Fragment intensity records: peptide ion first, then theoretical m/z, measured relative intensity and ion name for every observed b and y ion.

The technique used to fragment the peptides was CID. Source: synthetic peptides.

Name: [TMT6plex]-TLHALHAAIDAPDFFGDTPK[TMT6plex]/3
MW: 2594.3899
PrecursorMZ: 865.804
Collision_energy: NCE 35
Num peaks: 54
326.703 1 b4++
331.218 1 b1
345.205 1 y4++
376.276 16 y1
444.302 3 b2
447.250 1 y6++
451.774 23 b6++
473.328 25 y2
487.293 21 b7++
522.811 31 b8++
574.376 23 y3
578.298 2 y8++
579.353 14 b9++
581.361 6 b3
626.824 15 y9++
636.867 100 b10++
652.398 11 b4
662.343 10 y10++
672.385 36 b11++
689.403 8 y4
719.856 2 y11++
720.912 4 b12++
746.425 28 y5
765.482 23 b5
776.398 3 y12++
778.425 27 b13++
811.917 3 y13++
847.435 6 y14++
851.959 14 b14++
893.493 16 y6
902.541 7 b6
915.965 2 y15++
925.494 29 b15++
954.004 5 b16++
972.507 2 y16++
973.578 5 b7
1008.025 1 y17++
1011.518 30 b17++
1040.561 17 y7
1044.615 5 b8
1062.042 7 b18++
1076.555 1 y18++
1110.568 3 b19++
1155.588 4 y8
1157.699 5 b9
1252.641 41 y9
1272.726 9 b10
1323.678 12 y10
1343.763 11 b11
1438.705 10 y11
1440.816 3 b12
1551.789 3 y12
1555.843 1 b13
1622.826 2 y13

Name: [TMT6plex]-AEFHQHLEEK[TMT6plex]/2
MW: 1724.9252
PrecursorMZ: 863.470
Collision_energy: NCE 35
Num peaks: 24
301.207 35 b1
376.276 73 y1
430.250 49 b2
490.251 15 b6++
505.318 26 y2
506.785 6 y6++
577.318 47 b3
611.314 12 b8++
634.361 37 y3
648.849 28 y8++
675.836 30 b9++
713.370 10 y9++
714.377 38 b4
747.445 52 y4
842.436 100 b5
884.504 72 y5
979.495 66 b6
1012.562 20 y6
1092.579 16 b7
1149.621 71 y7
1221.621 26 b8
1296.690 9 y8
1350.664 40 b9
1425.732 37 y9

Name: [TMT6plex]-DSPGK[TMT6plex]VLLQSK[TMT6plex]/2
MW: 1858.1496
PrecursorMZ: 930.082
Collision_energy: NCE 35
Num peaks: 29
345.197 11 b1
376.276 24 y1
432.229 3 b2
463.308 9 y2
472.284 1 b5++
521.818 1 b6++
578.361 3 b7++
586.303 2 b4
591.366 9 y3
634.903 3 b8++
637.434 3 y7++
665.945 5 y8++
698.932 4 b9++
704.450 10 y4
714.471 20 y9++
742.448 7 b10++
757.987 100 y10++
817.534 13 y5
916.603 7 y6
943.561 8 b5
1042.630 8 b6
1155.714 8 b7
1268.798 8 b8
1273.861 3 y7
1330.882 3 y8
1396.856 6 b9
1427.935 7 y9
1483.888 6 b10
1514.967 10 y10

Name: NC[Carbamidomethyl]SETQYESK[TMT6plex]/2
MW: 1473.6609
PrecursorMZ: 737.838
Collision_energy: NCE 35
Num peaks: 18
275.081 23 b2
362.113 2 b3
376.276 28 y1
463.308 55 y2
491.155 18 b4
492.764 4 y6++
557.285 5 y7++
592.350 71 y3
600.801 3 y8++
680.816 9 y9++
720.262 100 b6
755.414 64 y4
883.472 38 y5
984.520 41 y6
1012.368 15 b8
1099.400 11 b9
1113.562 10 y7
1200.595 26 y8

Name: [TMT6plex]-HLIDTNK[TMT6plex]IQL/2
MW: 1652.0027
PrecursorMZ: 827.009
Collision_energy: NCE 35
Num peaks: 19
367.229 21 b1
473.300 6 y6++
480.313 38 b2
530.814 3 y7++
587.356 3 y8++
593.397 21 b3
640.890 77 b7++
697.432 97 b8++
708.424 96 b4
730.502 10 y4
761.461 87 b9++
809.472 100 b5
844.545 6 y5
923.515 5 b6
945.593 95 y6
1060.620 31 y7
1173.704 40 y8
1286.788 28 y9
1393.857 3 b8

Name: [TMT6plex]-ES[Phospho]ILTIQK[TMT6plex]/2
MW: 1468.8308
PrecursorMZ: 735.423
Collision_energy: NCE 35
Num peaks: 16
359.213 43 b1
376.276 92 y1
416.279 3 y5++
504.334 58 y2
526.211 29 b2
556.320 3 y7++
617.418 57 y3
639.295 12 b3
718.466 100 y4
752.379 38 b4
831.550 94 y5
853.427 4 b5
944.634 97 y6
966.511 5 b6
1094.570 28 b7
1111.633 14 y7

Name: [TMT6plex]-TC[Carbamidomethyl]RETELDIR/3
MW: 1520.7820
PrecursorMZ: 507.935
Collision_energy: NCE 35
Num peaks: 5
175.119 2 y1
288.203 44 y2
596.293 1 y9++
617.800 100 b8++
674.342 1 b9++

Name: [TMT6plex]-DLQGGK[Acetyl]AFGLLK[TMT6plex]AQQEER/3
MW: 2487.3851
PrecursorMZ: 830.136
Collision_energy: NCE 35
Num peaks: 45
304.162 17 y2
345.197 28 b1
433.204 5 y3
435.748 11 b6++
458.281 16 b2
471.266 8 b7++
544.801 5 b8++
559.312 10 y7++
561.263 7 y4
573.311 5 b9++
586.340 28 b3
615.854 9 y8++
629.853 1 b10++
643.361 11 b4
672.396 14 y9++
686.395 2 b11++
689.321 10 y5
700.383 25 b5
760.358 33 y6
774.441 14 y11++
809.959 14 y12++
865.024 44 b12++
870.488 26 b6
895.012 5 y13++
900.543 29 b13++
923.523 9 y14++
941.525 31 b7
952.034 63 y15++
964.572 36 b14++
1016.063 18 y16++
1028.601 18 b15++
1072.605 43 y17++
1088.594 16 b8
1093.123 58 b16++
1117.616 21 y7
1145.615 14 b9
1157.644 100 b17++
1230.700 15 y8
1258.699 11 b10
1343.784 4 y9
1371.783 7 b11
1400.806 10 y10
1547.874 5 y11
1618.911 3 y12
1729.041 2 b12

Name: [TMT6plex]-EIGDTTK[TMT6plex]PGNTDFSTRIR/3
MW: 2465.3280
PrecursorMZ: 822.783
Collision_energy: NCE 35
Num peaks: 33
359.213 8 b1
390.230 11 y6++
444.304 3 y3
472.297 5 b2
529.318 1 b3
545.352 2 y4
602.353 25 b7++
632.384 12 y5
644.345 67 b4
650.879 1 b8++
679.390 2 b9++
736.411 4 b10++
745.393 7 b5
779.452 38 y6
786.935 36 b11++
810.955 38 y12++
844.449 48 b12++
846.441 2 b6
861.478 3 y13++
894.479 8 y7
912.002 100 y14++
917.983 2 b13++
961.499 4 b14++
969.516 3 y15++
995.527 2 y8
998.026 12 y16++
1054.568 18 y17++
1090.073 6 b16++
1109.570 2 y9
1146.615 18 b17++
1203.698 7 b7
1263.644 4 y11
1687.890 4 b12

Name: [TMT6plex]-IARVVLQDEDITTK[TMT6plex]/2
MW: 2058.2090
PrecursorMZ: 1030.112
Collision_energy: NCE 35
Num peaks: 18
376.276 33 y1
414.291 50 b2
477.323 17 y2
578.371 25 y3
684.888 8 b10++
691.455 67 y4
806.482 17 y5
842.478 8 b13++
881.613 17 b6
935.525 75 y6
1009.672 25 b7
1050.552 8 y7
1124.699 100 b8
1253.741 8 b9
1291.694 8 y9
1368.768 92 b10
1481.853 8 b11
1683.948 8 b13